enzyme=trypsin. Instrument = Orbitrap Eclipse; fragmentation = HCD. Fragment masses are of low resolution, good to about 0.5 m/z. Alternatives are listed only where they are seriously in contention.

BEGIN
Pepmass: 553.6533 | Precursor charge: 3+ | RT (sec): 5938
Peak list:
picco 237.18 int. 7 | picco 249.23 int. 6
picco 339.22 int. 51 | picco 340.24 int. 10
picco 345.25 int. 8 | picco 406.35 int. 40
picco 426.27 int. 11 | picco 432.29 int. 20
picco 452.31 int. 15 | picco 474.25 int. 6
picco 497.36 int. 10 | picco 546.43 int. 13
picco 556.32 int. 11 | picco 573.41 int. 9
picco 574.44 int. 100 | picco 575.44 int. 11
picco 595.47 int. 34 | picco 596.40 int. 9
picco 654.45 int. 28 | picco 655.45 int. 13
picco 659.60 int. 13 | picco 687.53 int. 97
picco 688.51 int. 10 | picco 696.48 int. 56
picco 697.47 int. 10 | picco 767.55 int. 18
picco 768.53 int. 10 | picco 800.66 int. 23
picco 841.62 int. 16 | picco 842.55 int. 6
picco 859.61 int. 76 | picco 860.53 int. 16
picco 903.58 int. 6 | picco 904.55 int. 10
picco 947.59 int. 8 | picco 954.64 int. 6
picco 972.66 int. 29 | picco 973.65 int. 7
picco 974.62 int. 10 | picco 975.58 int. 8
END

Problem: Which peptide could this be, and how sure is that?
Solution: [+304.2071]-TPAILYTYSGLR
How sure: confident, 99%
Alternative assignments: nothing close

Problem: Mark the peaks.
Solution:
- y3, 345.25
- b1, 406.35
- y4, 432.29
- a3, 546.43
- b3, 574.44
- b3 isotope, 575.44
- y5, 595.47
- y5 isotope, 596.40
- b4, 687.53
- b4 isotope, 688.51
- y6, 696.48
- y6 isotope, 697.47
- b5, 800.66
- y7, 859.61
- y7 isotope, 860.53
- y8-H2O, 954.64
- y8, 972.66
- y8 isotope, 973.65

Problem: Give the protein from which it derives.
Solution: Cleavage and polyadenylation specificity factor subunit 7 (CPSF7, Q8N684), residues 67 to 78.

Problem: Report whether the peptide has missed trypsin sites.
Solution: There are none.

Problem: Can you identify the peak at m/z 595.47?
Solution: m/z 595.47 is y5: the last 5 residues (YSGLR), charge 1+.

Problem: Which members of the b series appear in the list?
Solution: b1, b3, b4 and b5.